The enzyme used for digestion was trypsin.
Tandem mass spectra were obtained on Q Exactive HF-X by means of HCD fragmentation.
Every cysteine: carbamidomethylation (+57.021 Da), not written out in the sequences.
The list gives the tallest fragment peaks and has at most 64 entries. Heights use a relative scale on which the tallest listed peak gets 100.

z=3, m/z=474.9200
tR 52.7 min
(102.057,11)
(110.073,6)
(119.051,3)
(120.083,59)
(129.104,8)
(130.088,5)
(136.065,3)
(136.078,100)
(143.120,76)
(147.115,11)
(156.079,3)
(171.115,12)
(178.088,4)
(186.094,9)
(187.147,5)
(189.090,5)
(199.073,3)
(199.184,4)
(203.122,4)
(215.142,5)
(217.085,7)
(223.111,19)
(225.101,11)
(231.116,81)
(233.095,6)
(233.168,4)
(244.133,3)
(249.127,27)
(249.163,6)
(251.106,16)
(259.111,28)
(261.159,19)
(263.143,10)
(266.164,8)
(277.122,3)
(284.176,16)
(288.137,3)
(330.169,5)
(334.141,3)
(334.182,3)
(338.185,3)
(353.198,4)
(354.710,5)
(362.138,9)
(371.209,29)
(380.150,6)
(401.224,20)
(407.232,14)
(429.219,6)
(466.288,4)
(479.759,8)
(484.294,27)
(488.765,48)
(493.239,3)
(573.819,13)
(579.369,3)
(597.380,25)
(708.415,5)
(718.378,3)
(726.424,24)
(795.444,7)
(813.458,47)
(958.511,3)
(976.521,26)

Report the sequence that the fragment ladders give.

Precursor: m/z 474.9200; charge: 3+; neutral mass: 1421.738 Da.

y ladder, read from the C-terminal end, beginning with water plus a proton (19.018):
y1 147.115: +128.097 = K
y2 284.176: +137.061 = H
y3 371.209: +87.033 = S
y4 484.294: +113.085 = L/I
y5 597.380: +113.086 = L/I
y6 726.424: +129.044 = E
y7 813.458: +87.034 = S
y8 976.521: +163.063 = Y
From: last y ion; to: whole peptide (MH+); difference: 446.22 = an open gap

Series: b; read from: N-terminus; start: a proton (1.007):
b2 277.122: +276.115 = a gap that fits E + F (order open)
b3 334.141: +57.019 = G

From b 334.141, y 976.521 and the neutral mass: 113.09 = L/I

That gives <gap 276.115>GLYSELLSHK; these steps do not settle the rest. L = Leu or Ile.

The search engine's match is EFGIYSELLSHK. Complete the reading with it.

- EF: calculated 276.111, observed 276.115
Its calculated mass is 1421.719 Da, and the precursor gives 1421.738.

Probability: 99%
Labelled peaks: 147.115 [y1]; 284.176 [y2]; 371.209 [y3]; 484.294 [y4]; 597.380 [y5]; 726.424 [y6]; 813.458 [y7]; 407.232 [y7^2]; 976.521 [y8]; 488.765 [y8^2]; 573.819 [y10^2]; 277.122 [b2]; 334.141 [b3]; 129.104 [y1-H2O]; 130.088 [y1-NH3]; 266.164 [y2-H2O]; 353.198 [y3-H2O]; 466.288 [y4-H2O]; 579.369 [y5-H2O]; 708.415 [y6-H2O]; 354.710 [y6-H2O^2]; 795.444 [y7-H2O]; 958.511 [y8-H2O]; 479.759 [y8-H2O^2]; 259.111 [b2-H2O]; 429.219 [b4-H2O]; 102.057 [a1]; 249.127 [a2]; 143.120 [internal-GI-CO]; 171.115 [internal-GI]; 189.090 [internal-SE-CO]; 199.073 [internal-SE-H2O]; 217.085 [internal-SE]; 223.111 [internal-YS-CO]; 225.101 [internal-SH]; 233.095 [internal-YS-H2O]; 251.106 [internal-YS]; 330.169 [internal-SEL]; 334.182 [internal-GIY]; 338.185 [internal-LSH]; 362.138 [internal-YSE-H2O]; 380.150 [internal-YSE]; 493.239 [internal-IYSE]; 110.073 [imm H]; 120.083 [imm F]; 136.078 [imm Y]